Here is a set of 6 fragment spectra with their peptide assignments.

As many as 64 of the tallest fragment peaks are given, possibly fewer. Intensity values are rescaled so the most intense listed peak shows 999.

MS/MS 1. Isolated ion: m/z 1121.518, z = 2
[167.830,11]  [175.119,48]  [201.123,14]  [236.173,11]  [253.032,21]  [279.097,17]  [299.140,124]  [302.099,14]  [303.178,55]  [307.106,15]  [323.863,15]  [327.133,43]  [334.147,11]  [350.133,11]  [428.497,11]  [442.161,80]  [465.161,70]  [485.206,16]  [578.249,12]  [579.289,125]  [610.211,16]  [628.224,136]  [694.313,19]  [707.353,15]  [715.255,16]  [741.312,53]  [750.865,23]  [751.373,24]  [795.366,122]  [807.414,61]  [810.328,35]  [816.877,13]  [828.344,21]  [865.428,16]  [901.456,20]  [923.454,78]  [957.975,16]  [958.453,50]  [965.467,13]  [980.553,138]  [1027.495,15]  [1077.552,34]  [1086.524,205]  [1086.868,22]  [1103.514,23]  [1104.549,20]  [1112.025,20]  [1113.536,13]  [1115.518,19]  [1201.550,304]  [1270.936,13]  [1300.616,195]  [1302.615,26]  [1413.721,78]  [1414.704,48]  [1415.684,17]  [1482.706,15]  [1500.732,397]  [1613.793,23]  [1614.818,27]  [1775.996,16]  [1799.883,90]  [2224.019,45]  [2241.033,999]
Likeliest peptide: YYDADISLVDYKTDFEGAR picked at isotope +1
Chance of being right: 0.99
Not ruled out: none found
Molecular formula: C101H145N23O35; Source protein: Serpin domain-containing protein (NEMVEDRAFT_v1g122048, A7SKW7); Taxon: Nematostella vectensis; Precursor neutral mass: 2241.021 Da (M+1 peak); Residues whose order the peaks leave open: A4-D5, F15-E16, G17-A18
Fragment assignments: 2241.033 precursor; 1500.732 y13; 1201.550 y10; 1086.524 y9; 1300.616 y11; 628.224 b5; 579.289 y5; 299.140 a2; 795.366 y7; 1799.883 y16; 442.161 b3; 1413.721 y12; 923.454 y8; 465.161 YDAD internal; 807.414 y14++; 303.178 y3; 741.312 b6; 175.119 y1; 327.133 b2; 810.328 b7-H2O; 751.373 y13++ isotope; 1613.793 y14; 750.865 y13++; 828.344 b7; 1112.025 precursor-H2O++; 694.313 y6; 279.097 YD internal; 610.211 b5-H2O; 1482.706 y13-H2O; 707.353 y12++; 201.123 IS internal; 302.099 DAD internal; 350.133 YDA internal

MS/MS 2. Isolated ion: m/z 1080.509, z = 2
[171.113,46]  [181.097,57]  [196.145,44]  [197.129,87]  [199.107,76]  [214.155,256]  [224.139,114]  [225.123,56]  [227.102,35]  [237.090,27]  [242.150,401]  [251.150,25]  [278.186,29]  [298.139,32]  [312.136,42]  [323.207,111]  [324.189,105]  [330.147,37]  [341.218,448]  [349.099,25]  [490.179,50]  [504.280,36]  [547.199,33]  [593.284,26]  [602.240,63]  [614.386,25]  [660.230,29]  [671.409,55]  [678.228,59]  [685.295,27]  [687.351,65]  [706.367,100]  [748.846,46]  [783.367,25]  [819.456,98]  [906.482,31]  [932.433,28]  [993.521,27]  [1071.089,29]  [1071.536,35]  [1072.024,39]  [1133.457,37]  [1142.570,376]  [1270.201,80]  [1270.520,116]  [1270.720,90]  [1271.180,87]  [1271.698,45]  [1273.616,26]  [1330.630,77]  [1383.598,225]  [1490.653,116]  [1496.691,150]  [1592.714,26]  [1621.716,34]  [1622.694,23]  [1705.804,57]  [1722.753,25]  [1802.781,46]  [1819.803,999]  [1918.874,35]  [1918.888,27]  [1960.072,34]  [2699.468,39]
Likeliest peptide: QLVPTMC[Carbamidomethyl]GMPLNMHLISSM
Chance of being right: 0.99
Not ruled out: none found
Molecular formula: C91H154N24O26S5; Source protein: Vitellogenin (NEMVEDRAFT_v1g205229, A7S177); Taxon: Nematostella vectensis; Precursor neutral mass: 2159.003 Da; Residues whose order the peaks leave open: Q1-L2, P10-L11, N12-M13, H14-S17, S18-M19
Fragment assignments: 1819.803 y16; 341.218 b3; 242.150 b2; 1142.570 y10; 214.155 a2; 1490.653 y13; 224.139 b2-H2O; 323.207 b3-H2O; 324.189 b3-NH3; 706.367 PLNMHL internal; 197.129 VP internal; 1330.630 y12; 199.107 PT internal; 687.351 y6; 181.097 PT-H2O internal; 1705.804 b15-H2O; 225.123 b2-NH3; 490.179 PTMC[Carbamidomethyl] internal; 171.113 PT-CO internal; 1802.781 y16-NH3; 312.136 PTM-H2O internal; 330.147 PTM internal; 1918.874 y17; 1621.716 y14; 547.199 PTMC[Carbamidomethyl]G internal; 932.433 y8; 237.090 y2; 1592.714 b14-H2O; 1273.616 y11; 593.284 PLNMH internal; 1722.753 y15; 251.150 HL internal; 349.099 MC[Carbamidomethyl]G internal

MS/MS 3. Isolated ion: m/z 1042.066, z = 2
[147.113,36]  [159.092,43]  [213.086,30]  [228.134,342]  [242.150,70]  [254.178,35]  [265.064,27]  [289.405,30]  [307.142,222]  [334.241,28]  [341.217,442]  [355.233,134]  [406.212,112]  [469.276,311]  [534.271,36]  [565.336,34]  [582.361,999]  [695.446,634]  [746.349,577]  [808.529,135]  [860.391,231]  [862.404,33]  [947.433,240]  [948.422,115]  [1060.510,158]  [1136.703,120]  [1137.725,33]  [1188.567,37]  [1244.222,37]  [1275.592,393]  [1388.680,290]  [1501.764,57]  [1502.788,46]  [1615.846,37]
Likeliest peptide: [Carbamyl]-AIIQLILSQLSNPDQVC[Carbamidomethyl]K
Chance of being right: 0.90
Not ruled out: none found
Molecular formula: C90H155N25O29S; Source protein: Prosaposin (NEMVEDRAFT_v1g248018, A7SXX5); Taxon: Nematostella vectensis; Precursor neutral mass: 2082.117 Da; Residues whose order the peaks leave open: A1-I2, P13-D14
Fragment assignments: 582.361 b5; 695.446 b6; 746.349 y6; 341.217 b3; 1275.592 y11; 228.134 b2; 469.276 b4; 1388.680 y12; 947.433 y8; 860.391 y7; 307.142 y2; 1060.510 y9; 808.529 b7; 355.233 IIQ internal; 1136.703 b10; 406.212 y3; 242.150 IQ internal; 1501.764 y13; 1188.567 y10; 147.113 y1; 534.271 y4; 565.336 b5-NH3; 213.086 PD internal

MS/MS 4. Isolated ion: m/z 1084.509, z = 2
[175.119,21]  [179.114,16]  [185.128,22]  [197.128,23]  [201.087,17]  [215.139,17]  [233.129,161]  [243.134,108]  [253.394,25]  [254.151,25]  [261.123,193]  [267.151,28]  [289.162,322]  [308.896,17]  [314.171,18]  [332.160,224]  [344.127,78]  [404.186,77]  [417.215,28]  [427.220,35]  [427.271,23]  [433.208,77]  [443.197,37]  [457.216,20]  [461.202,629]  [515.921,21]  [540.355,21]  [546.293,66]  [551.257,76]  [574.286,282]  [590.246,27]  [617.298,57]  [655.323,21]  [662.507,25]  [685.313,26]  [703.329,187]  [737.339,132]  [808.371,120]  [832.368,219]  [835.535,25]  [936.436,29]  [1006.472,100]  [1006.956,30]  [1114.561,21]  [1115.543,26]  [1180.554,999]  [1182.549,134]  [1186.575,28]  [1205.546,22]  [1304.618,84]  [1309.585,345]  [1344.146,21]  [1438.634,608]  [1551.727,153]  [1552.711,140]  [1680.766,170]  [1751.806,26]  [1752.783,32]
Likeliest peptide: [Carbamyl]-LPYAEIEEPFQAWFDGGR
Chance of being right: 0.85
Not ruled out: none found
Molecular formula: C101H138N24O30; Source protein: Counting factor associated protein D (NEMVEDRAFT_v1g185623, A7S4P4); Taxon: Nematostella vectensis; Precursor neutral mass: 2167.003 Da; Residues whose order the peaks leave open: P9-F10
Fragment assignments: 1180.554 y10; 461.202 PYAE internal; 1438.634 y12; 1309.585 y11; 289.162 y3; 574.286 PYAEI internal; 332.160 PYA internal; 832.368 y14-NH3++; 261.123 PY internal; 703.329 PYAEIE internal; 1680.766 y14; 233.129 PY-CO internal; 1551.727 y13; 737.339 y6; 808.371 y7; 243.134 EI internal; 1006.472 y17++; 404.186 y4; 551.257 y5; 617.298 b5; 936.436 y8; 417.215 b3; 1751.806 y15; 254.151 b2; 175.119 y1; 314.171 AEI internal; 201.087 AE internal; 215.139 EI-CO internal

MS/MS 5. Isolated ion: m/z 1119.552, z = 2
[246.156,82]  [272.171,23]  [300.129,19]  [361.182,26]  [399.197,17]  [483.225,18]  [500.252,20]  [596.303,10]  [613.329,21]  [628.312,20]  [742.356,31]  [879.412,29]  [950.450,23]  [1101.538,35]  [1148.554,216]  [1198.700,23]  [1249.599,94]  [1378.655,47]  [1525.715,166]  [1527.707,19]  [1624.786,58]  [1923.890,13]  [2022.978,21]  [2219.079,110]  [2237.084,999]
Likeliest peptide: ITVGNQVFETPTAHNGANNPR picked at isotope +1
Chance of being right: 0.90
Not ruled out: none found
Molecular formula: C95H149N31O32; Source protein: C2 domain-containing protein (NEMVEDRAFT_v1g2545, A7T4P5); Taxon: Nematostella vectensis; Precursor neutral mass: 2237.089 Da (M+1 peak); Residues whose order the peaks leave open: I1-T2, G4-Q6, P11-T12, G16-A17, P20-R21
Fragment assignments: 1148.554 y11; 1525.715 y14; 1249.599 y12; 1624.786 y15; 1378.655 y13; 742.356 y7; 879.412 y8; 272.171 y2; 950.450 y9; 2022.978 y19; 613.329 b6; 500.252 y4; 628.312 y6; 300.129 GNQ internal; 483.225 y4-NH3; 399.197 VGNQ internal; 1923.890 y18; 596.303 b6-NH3

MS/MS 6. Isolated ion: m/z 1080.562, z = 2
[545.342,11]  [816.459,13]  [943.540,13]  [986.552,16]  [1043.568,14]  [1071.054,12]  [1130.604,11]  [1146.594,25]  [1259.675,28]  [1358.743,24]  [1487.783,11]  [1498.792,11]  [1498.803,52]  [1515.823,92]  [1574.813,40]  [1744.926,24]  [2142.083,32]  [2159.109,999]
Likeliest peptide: SGAAQGLSEVLC[Carbamidomethyl]GLGVDRLEK picked at isotope +1
Chance of being right: 0.90
Not ruled out: none found
Molecular formula: C90H155N27O32S; Source protein: TOG domain-containing protein (NEMVEDRAFT_v1g168356, A7SAH1); Taxon: Nematostella vectensis; Precursor neutral mass: 2159.109 Da (M+1 peak); Residues whose order the peaks leave open: S1-Q5, G6-L7, G13-L14, G15-D17, R18-K21
Fragment assignments: 2159.109 precursor; 1574.813 y14; 1259.675 y11; 1146.594 y10; 1358.743 y12; 1744.926 y16; 986.552 y9; 816.459 y7; 1071.054 precursor-H2O++; 545.342 y4; 1487.783 y13

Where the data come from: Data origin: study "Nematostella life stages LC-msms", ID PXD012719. The specimen is from Nematostella vectensis. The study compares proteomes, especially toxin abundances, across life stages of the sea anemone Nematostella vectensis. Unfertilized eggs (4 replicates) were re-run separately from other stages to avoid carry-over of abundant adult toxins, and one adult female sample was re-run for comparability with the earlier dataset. Protease: trypsin. The experiment used Q Exactive as its mass spectrometer. Note that fragments of known charge are reported as if singly charged.